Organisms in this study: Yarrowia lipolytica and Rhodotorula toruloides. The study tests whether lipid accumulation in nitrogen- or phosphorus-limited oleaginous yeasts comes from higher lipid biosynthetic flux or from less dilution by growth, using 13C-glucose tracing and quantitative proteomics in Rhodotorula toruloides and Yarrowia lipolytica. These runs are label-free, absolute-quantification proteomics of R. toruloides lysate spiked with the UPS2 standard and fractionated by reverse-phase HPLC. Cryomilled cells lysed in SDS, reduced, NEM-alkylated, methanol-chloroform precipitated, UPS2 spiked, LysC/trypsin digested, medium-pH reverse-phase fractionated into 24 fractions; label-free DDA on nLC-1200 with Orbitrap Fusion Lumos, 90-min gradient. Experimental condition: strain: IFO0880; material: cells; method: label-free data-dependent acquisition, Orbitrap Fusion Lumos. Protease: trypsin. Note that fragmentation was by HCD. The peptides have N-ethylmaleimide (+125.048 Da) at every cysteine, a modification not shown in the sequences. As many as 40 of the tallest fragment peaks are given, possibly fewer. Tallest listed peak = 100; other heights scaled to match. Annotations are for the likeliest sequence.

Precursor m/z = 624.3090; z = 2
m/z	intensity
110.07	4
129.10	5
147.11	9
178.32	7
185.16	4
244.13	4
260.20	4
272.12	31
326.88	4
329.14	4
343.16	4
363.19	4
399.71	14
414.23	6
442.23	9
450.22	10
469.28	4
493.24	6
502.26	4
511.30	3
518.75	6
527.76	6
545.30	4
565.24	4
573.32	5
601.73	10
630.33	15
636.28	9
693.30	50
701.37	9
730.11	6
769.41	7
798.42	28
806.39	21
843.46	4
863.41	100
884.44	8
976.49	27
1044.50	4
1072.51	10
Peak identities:
y1	147.11
y3	363.19
y4	450.22
y5	565.24
y6	636.28
y7	693.30
y8	806.39
y9	863.41
y10	976.49
b3	272.12
b5	442.23
y1-H2O	129.10
a3	244.13
a5	414.23
Match: GDVIGLGADSSEK (99%)
Precursor mass error: -0.5 ppm | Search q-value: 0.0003 | Precursor neutral mass: 1246.603 Da